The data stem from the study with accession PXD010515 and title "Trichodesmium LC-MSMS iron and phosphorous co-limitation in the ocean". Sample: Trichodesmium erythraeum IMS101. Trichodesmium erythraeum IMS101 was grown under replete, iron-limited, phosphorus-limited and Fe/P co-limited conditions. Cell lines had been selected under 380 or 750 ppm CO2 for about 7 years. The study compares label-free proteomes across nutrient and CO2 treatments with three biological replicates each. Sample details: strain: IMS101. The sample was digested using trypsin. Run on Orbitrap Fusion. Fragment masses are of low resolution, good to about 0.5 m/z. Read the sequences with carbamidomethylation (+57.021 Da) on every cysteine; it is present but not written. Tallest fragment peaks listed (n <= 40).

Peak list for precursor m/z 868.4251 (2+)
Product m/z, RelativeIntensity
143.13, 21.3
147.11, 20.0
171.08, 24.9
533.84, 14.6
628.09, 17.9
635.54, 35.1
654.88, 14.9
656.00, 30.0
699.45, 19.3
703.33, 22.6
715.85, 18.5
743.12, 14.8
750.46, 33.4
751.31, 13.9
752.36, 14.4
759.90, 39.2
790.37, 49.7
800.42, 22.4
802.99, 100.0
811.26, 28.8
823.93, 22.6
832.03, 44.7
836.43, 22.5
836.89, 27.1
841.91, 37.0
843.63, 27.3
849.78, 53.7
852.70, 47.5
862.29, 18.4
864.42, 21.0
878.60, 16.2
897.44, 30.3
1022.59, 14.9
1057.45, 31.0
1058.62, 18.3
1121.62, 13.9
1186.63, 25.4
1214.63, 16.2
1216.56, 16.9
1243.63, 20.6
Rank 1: GLEEGEEQSKEM[+15.9949]LIK - fairly confident
PTMs: oxidation on M12 | Elemental formula: C72H122N18O29S | Precursor mass error: +0.6 ppm | Matched intensity: 11% | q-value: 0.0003 | Neutral mass: 1734.836 Da | Order taken from the database: G1-L2, E3-E6, E7-Q8, S9-E11, M12-I14
Assigned peaks: 147.11 y1; 864.42 y7; 1121.62 y9; 171.08 b2; 1216.56 b11; 143.13 a2